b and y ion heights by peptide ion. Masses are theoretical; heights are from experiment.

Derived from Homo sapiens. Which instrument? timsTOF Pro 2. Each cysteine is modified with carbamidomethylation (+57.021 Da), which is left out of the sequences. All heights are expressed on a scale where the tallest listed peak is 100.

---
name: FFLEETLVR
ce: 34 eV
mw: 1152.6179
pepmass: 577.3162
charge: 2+
mz: [295.14, 387.27, 488.32, 617.36, 746.40, 859.49, 1006.56]
h: [70, 51, 84, 59, 64, 100, 41]
ann: ["b2", "y3", "y4", "y5", "y6", "y7", "y8"]

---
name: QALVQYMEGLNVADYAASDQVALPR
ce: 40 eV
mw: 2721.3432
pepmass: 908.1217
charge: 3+
mz: [313.19, 385.26, 412.26, 443.24, 456.29, 540.31, 555.36, 683.42, 703.38, 798.45, 834.42, 885.48, 956.52, 963.46, 1020.48, 1027.55, 1133.57, 1190.62, 1205.59, 1247.61, 1305.64, 1376.68, 1417.71, 1532.74]
h: [74, 66, 89, 67, 58, 77, 85, 25, 14, 91, 100, 77, 31, 61, 46, 71, 40, 44, 26, 31, 11, 43, 44, 11]
ann: ["b3", "y3", "b4", "y8²⁺", "y4", "b5", "y5", "y6", "b6", "y7", "b7", "y8", "y9", "b8", "b9", "y10", "b10", "y11", "y22²⁺", "b11", "y12", "y13", "b13", "b14"]

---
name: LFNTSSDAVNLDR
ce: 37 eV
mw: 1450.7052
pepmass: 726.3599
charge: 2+
mz: [290.15, 375.20, 403.23, 476.25, 517.27, 616.34, 687.38, 765.34, 802.41, 889.44, 976.47, 1077.52, 1191.56]
h: [64, 90, 30, 27, 17, 54, 47, 67, 13, 68, 30, 48, 100]
ann: ["y2", "b3", "y3", "b4", "y4", "y5", "y6", "b7", "y7", "y8", "y9", "y10", "y11"]

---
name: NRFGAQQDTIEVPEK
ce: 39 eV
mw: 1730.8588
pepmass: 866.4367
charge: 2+
mz: [373.21, 472.28, 601.32, 674.34, 815.45, 917.42, 1260.60, 1359.67]
h: [58, 84, 100, 37, 27, 53, 21, 46]
ann: ["y3", "y4", "y5", "b6", "y7", "b8", "b11", "b12"]

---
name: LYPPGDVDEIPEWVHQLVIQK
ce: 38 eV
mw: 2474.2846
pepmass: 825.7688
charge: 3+
mz: [275.17, 277.15, 388.26, 433.27, 482.80, 487.32, 575.84, 688.89, 728.47, 809.95, 857.40, 865.53, 867.46, 917.00, 964.59, 986.45, 1003.02, 1044.53, 1051.55, 1100.08, 1101.07, 1279.72, 1376.77]
h: [93, 84, 43, 50, 49, 61, 56, 67, 59, 93, 65, 10, 25, 71, 66, 42, 100, 43, 100, 44, 48, 45, 24]
ann: ["y2", "b2", "y3", "y7²⁺", "y8²⁺", "y4", "y9²⁺", "y11²⁺", "y6", "y13²⁺", "b8", "y7", "y14²⁺", "y15²⁺", "y8", "b9", "y17²⁺", "b18²⁺", "y18²⁺", "y19²⁺", "b19²⁺", "y10", "y11"]

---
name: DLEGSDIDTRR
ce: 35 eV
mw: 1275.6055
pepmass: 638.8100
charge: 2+
mz: [358.16, 432.27, 502.21, 547.29, 617.24, 660.38, 730.33, 775.41, 845.35, 919.46, 1048.50]
h: [100, 88, 73, 68, 76, 93, 20, 21, 65, 43, 73]
ann: ["b3", "y3", "b5", "y4", "b6", "y5", "b7", "y6", "b8", "y8", "y9"]

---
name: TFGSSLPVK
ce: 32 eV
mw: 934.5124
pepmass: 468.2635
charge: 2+
mz: [246.18, 343.23, 456.32, 543.35, 630.38, 687.40, 834.47]
h: [40, 49, 31, 23, 34, 100, 31]
ann: ["y2", "y3", "y4", "y5", "y6", "y7", "y8"]

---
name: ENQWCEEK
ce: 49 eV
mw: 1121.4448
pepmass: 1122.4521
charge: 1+
mz: [372.15, 558.23, 565.23, 718.26, 751.31, 879.37]
h: [100, 40, 98, 24, 31, 30]
ann: ["b3", "b4", "y4", "b5", "y5", "y6"]

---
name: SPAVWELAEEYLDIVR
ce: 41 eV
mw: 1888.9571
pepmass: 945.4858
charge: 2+
mz: [256.13, 274.19, 355.20, 541.28, 615.38, 670.32, 778.45, 783.40, 854.44, 907.49, 1036.53, 1107.57, 1220.65, 1275.59, 1349.69, 1535.77, 1634.84]
h: [48, 100, 49, 41, 9, 49, 51, 48, 16, 20, 51, 15, 59, 30, 7, 34, 50]
ann: ["b3", "y2", "b4", "b5", "y5", "b6", "y6", "b7", "b8", "y7", "y8", "y9", "y10", "b11", "y11", "y12", "y13"]

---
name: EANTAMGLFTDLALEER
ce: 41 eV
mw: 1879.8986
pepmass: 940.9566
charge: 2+
mz: [304.16, 315.13, 416.18, 433.20, 487.21, 546.29, 617.33, 618.26, 675.28, 730.41, 788.36, 845.44, 935.43, 946.48, 1036.48, 1093.55, 1206.64, 1263.66, 1264.59, 1394.70]
h: [70, 67, 92, 24, 42, 25, 70, 30, 61, 40, 56, 51, 19, 100, 36, 63, 48, 69, 54, 54]
ann: ["y2", "b3", "b4", "y3", "b5", "y4", "y5", "b6", "b7", "y6", "b8", "y7", "b9", "y8", "b10", "y9", "y10", "y11", "b12", "y12"]

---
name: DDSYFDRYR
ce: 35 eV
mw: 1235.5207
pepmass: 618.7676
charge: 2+
mz: [318.09, 338.18, 481.16, 494.28, 609.31, 743.25, 756.38, 899.35, 1062.42]
h: [60, 100, 47, 7, 99, 35, 33, 40, 19]
ann: ["b3", "y2", "b4", "y3", "y4", "b6", "y5", "b7", "b8"]

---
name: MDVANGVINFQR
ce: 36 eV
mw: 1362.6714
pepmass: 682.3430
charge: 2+
mz: [247.07, 564.29, 677.37, 776.44, 833.46, 914.44, 947.51, 1018.54]
h: [92, 45, 100, 66, 21, 45, 63, 58]
ann: ["b2", "y4", "y5", "y6", "y7", "b9", "y8", "y9"]